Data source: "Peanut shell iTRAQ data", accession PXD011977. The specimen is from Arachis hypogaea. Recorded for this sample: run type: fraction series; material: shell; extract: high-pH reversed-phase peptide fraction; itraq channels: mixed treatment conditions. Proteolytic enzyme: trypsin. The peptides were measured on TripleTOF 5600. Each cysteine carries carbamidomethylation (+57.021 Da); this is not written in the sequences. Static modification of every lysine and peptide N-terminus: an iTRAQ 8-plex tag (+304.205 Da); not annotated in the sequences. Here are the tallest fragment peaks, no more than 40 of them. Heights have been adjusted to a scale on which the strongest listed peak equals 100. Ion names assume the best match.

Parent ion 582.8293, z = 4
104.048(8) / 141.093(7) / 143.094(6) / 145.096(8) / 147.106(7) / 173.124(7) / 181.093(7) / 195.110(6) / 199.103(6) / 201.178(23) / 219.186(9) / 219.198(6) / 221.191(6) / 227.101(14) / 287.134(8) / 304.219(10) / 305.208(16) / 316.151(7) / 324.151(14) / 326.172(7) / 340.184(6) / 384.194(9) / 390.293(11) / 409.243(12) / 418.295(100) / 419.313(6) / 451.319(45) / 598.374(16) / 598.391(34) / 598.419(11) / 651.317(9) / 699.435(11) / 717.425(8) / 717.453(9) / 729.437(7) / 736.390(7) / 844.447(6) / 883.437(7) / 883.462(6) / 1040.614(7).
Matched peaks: 316.151 internal TVD, 418.295 b1, 451.319 y1, 598.391 y2, 699.435 b4-H2O, 717.453 b4, 729.437 y3, 844.447 y4
Proposed peptides:
1. LPTTPPEIMTVDMFK 0.90
Modifications: only the fixed ones; Theoretical neutral mass: 2327.2730 Da; Error: +6.5 ppm; Intensity explained: 43%; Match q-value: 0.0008; Protein's organism: Arachis hypogaea; Observed mass: 2327.288 Da; Residues whose order the peaks leave open: P2-T4, P5-V11